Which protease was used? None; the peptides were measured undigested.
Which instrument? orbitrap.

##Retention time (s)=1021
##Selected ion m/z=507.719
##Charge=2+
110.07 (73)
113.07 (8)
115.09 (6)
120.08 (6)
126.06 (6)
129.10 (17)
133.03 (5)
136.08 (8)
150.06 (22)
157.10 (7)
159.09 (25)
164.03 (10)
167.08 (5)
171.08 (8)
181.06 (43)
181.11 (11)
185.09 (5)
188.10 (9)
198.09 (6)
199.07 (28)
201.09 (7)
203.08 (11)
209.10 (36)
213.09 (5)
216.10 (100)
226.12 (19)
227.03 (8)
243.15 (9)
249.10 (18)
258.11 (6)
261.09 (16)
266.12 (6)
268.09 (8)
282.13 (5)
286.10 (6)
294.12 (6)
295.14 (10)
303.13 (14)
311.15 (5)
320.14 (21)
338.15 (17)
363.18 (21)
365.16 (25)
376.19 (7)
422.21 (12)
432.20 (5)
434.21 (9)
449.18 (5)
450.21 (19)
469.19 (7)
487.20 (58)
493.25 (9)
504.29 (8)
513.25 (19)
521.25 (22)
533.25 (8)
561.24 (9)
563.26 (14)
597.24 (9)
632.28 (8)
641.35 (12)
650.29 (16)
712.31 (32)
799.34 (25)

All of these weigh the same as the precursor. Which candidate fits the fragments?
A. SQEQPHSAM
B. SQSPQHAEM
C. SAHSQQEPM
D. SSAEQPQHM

Best fit: B
Totals of matched b and y ions: 3 for A, 6 for B, 2 for C and 1 for D.

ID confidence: 0.99
Annotation:
| m/z | ion |
|---|---|
| 150.06 | y1 |
| 487.20 | y4 |
| 712.31 | y6 |
| 799.34 | y7 |
| 216.10 | b2 |
| 303.13 | b3 |
| 261.09 | y2-H2O |
| 469.19 | y4-H2O |
| 597.24 | y5-H2O |
| 198.09 | b2-H2O |
| 199.07 | b2-NH3 |
| 286.10 | b3-NH3 |
| 188.10 | a2 |
| 157.10 | SP-CO internal |
| 167.08 | SP-H2O internal |
| 181.11 | HA-CO internal |
| 185.09 | SP internal |
| 201.09 | AE internal |
| 209.10 | HA internal |
| 226.12 | PQ internal |
| 266.12 | QH internal |
| 320.14 | HAE-H2O internal |
| 338.15 | HAE internal |
| 363.18 | PQH internal |
| 434.21 | PQHA internal |
| 450.21 | SPQH internal |
| 563.26 | PQHAE internal |
| 110.07 | imm. H |